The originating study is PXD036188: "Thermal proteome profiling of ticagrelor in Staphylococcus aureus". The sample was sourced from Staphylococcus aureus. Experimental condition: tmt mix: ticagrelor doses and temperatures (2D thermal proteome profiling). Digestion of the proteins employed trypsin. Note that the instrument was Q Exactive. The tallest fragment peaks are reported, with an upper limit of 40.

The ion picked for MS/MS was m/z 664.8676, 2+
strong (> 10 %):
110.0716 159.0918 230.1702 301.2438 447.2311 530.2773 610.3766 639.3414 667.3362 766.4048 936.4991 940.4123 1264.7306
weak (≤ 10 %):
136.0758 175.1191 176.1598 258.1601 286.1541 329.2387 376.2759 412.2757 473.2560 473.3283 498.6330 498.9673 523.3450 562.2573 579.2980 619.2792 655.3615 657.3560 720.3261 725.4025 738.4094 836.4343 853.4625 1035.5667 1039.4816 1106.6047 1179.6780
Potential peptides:
* (tmt)-VM(ox)QDSFK(tmt)	very likely, 90%
Modifications: a TMT 6/10/11-plex tag on the N-terminus, oxidation on M2 and a TMT 6/10/11-plex tag on K7 | Share of listed intensity explained: 24% | Backbone bonds with an ion: 6 of 6 | Taxon: Staphylococcus aureus | Stretches of unproven order: none
Fragment ions: 230.1702 (whole tag), 301.2438 (a1), 610.3766 (y3), 936.4991 (y6-CH4SO), 329.2387 (b1), 655.3615 (b4-CH4SO), 376.2759 (y1), 523.3450 (y2), 725.4025 (y4), 853.4625 (y5), 412.2757 (b2-CH4SO), 836.4343 (y5-NH3)